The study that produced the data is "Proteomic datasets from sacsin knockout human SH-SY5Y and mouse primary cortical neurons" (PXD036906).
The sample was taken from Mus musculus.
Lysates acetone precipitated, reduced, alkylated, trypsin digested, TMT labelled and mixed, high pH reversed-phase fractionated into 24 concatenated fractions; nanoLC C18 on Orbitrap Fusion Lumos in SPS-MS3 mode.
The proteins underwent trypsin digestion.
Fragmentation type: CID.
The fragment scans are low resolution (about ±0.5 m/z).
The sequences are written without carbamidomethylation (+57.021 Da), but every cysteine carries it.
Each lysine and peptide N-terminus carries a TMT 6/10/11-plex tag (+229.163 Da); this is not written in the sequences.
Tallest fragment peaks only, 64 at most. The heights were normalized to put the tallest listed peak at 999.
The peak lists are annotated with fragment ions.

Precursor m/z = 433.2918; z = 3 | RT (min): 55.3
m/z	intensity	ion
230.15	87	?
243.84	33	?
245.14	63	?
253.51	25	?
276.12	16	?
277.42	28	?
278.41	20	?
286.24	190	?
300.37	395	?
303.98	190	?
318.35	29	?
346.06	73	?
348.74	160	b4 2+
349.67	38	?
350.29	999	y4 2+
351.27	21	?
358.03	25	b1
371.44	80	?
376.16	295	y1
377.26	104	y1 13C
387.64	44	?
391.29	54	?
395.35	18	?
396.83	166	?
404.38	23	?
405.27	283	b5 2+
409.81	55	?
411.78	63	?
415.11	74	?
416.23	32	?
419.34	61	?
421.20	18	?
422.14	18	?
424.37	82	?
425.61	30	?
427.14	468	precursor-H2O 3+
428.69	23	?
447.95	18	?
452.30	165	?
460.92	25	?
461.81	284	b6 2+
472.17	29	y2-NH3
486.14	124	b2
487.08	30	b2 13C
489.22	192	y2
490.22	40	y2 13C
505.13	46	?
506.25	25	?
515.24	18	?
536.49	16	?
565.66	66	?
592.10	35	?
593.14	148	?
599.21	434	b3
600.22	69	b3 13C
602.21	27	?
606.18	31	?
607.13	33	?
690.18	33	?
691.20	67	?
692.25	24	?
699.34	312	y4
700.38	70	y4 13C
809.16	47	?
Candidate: QQIPILK
Certainty: 99%
Modifications: only the fixed ones | Molecular formula: C55[13C]8H110N12[15N]2O14 | Precursor error: +0.1 ppm | Intensity explained: 58%